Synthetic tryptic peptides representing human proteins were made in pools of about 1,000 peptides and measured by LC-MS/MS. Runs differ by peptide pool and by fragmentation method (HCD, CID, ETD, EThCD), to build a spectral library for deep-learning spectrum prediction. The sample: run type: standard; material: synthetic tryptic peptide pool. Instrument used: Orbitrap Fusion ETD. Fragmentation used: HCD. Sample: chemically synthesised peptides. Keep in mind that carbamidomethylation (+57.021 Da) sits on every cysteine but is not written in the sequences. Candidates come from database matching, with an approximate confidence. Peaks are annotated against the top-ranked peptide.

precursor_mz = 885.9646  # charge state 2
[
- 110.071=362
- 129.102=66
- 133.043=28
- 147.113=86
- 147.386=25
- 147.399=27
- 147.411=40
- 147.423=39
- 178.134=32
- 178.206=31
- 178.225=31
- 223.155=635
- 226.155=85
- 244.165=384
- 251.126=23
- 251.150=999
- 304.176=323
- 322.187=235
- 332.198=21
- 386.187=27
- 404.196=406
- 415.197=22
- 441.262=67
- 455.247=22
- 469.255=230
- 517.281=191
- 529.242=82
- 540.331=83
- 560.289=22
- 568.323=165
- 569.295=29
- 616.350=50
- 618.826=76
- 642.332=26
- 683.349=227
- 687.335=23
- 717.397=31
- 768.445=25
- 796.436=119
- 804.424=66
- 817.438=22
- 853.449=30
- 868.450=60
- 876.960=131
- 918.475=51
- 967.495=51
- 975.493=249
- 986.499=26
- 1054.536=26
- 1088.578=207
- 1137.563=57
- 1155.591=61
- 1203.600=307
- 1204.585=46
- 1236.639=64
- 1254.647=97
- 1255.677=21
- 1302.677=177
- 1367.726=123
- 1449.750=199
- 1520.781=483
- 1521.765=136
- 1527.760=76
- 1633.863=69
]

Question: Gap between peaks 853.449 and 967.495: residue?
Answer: The residue matching the gap of 114.046 is asparagine (N), residue mass 114.043.

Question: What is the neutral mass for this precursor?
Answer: (m/z − 1.00728) × 2 = 1769.915 Da.

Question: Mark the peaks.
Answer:
  147.11 y1
  244.17 y2
  404.20 y3
  517.28 y4
  616.35 y5
  717.40 y6
  804.42 y7
  918.48 y8
  975.49 y9
  1088.58 y10
  1203.60 y11
  1302.68 y12
  1449.75 y13
  1520.78 y14
  1633.86 y15
  817.44 y15²⁺
  251.15 b2
  322.19 b3
  469.26 b4
  568.32 b5
  683.35 b6
  796.44 b7
  853.45 b8
  967.50 b9
  1054.54 b10
  1155.59 b11
  1254.65 b12
  1367.73 b13
  1527.76 b14
  129.10 y1-H2O
  226.16 y2-H2O
  386.19 y3-H2O
  304.18 b3-H2O
  1137.56 b11-H2O
  569.30 b11-H2O²⁺
  1236.64 b12-H2O
  618.83 b12-H2O²⁺
  223.16 a2
  441.26 a4
  540.33 a5
  768.45 a7
  876.96 parent-H2O²⁺
  332.20 internal LAF
  110.07 Imm-H
  133.04 Imm-C(cam)
  1204.59 y11 M+1
  1521.77 y14 M+1

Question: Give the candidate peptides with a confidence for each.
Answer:
1) HLAFVDLGNSTVICPK [almost certain, 99%]